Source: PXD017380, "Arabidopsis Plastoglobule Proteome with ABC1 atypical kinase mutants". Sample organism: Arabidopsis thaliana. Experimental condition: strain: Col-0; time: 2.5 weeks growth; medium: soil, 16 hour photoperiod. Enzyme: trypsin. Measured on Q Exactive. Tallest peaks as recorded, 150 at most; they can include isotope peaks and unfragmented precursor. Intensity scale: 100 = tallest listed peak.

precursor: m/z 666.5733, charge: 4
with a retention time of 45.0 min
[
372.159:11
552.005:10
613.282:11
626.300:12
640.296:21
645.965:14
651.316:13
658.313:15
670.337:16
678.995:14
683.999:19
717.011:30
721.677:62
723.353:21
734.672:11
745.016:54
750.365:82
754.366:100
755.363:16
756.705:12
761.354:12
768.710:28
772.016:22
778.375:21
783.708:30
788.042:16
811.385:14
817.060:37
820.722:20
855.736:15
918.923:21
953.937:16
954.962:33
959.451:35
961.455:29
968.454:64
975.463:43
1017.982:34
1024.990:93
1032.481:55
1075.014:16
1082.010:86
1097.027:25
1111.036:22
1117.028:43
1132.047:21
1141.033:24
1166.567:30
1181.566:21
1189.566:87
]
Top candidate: no peptide assigned
Precursor neutral mass: 2662.264 Da